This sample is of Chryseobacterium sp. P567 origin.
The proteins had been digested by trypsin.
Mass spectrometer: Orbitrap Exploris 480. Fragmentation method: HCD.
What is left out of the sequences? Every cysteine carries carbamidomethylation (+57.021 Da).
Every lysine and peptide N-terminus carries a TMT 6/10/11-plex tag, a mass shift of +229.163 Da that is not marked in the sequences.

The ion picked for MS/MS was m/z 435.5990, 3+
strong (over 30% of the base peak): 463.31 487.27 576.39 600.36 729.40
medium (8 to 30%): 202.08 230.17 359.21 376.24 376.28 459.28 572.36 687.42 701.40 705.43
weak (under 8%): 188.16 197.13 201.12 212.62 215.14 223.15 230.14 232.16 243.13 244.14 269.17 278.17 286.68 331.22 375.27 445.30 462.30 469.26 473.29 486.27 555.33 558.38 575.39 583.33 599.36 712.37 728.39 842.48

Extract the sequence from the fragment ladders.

With a charge of 3+, the precursor at m/z 435.5990 amounts to 1303.775 Da as a neutral molecule.

Here is the y series, read from the C-terminus and starting from water plus a proton (19.018):
y1 376.28: +357.26 = K(+229.16)
y2 463.31: +87.03 = S
y3 576.39: +113.08 = L/I
y4 705.43: +129.04 = E
MH+ minus the last y ion: 599.35 = an unassigned stretch

b-ion series, N-terminus onward, starting at 1.007 (a proton):
b1 359.21: +358.20 = E with the terminal +229.16
b2 487.27: +128.06 = Q
b3 600.36: +113.09 = L/I
b4 729.40: +129.04 = E
b5 842.48: +113.08 = L/I
Taking water and the last b ion from MH+ leaves 444.29 = maybe K(+229.16) + S; order not shown

Result: EQIEISK, 1303.775 Da (calculated). The steps do not tell L from I, so the letters chosen there are not shown by the ladders.

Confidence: 99%
Peak assignments:
201.12: internal IS
215.14: internal IE-CO
223.15: y2-H2O++
230.17: tag ion
232.16: y2++
243.13: internal IE
331.22: a1+
359.21: b1+
376.28: y1+
445.30: y2-H2O+
459.28: a2+
463.31: y2+
469.26: b2-H2O+
487.27: b2+
558.38: y3-H2O+
572.36: a3+
576.39: y3+
583.33: b3-NH3+
600.36: b3+
687.42: y4-H2O+
701.40: a4+
705.43: y4+
712.37: b4-NH3+
729.40: b4+
842.48: b5+